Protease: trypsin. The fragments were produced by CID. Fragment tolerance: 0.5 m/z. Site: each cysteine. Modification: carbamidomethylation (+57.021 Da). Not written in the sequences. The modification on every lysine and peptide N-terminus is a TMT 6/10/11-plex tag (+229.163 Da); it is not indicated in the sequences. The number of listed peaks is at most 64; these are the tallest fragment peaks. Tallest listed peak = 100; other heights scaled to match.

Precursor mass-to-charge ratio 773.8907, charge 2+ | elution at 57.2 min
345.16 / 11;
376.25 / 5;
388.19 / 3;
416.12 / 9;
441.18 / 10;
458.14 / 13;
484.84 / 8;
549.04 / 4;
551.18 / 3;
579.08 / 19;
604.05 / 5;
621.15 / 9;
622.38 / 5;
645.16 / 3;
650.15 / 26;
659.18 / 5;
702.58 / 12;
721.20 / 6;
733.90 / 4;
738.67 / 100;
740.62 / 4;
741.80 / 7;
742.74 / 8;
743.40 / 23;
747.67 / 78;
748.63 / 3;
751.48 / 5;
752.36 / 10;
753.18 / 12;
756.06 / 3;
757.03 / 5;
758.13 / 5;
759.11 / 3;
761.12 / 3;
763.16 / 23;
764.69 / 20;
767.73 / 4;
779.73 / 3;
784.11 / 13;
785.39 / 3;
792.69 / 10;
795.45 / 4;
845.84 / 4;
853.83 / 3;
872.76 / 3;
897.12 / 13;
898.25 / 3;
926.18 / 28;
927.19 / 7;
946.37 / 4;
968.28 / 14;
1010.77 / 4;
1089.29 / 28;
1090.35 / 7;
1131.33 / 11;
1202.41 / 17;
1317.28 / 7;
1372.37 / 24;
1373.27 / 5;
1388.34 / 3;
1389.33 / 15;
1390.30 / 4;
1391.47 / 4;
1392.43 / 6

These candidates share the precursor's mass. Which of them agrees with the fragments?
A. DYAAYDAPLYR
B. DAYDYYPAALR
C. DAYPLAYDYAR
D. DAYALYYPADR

D - DAYALYYPADR. A count of matched b and y ions gives 9 for A, 9 for B, 9 for C and 16 for D.

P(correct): 99%
Assigned peaks:
345.16  b1
388.19  a2
416.12  b2
458.14  y4
551.18  a3
579.08  b3
604.05  y5-NH3
621.15  y5
650.15  b4
763.16  b5
764.69  precursor-H2O^2
784.11  y6
897.12  y7
926.18  b6
927.19  b6 isotope
968.28  y8
1089.29  b7
1090.35  b7 isotope
1131.33  y9
1202.41  y10
1372.37  b10
1373.27  b10 isotope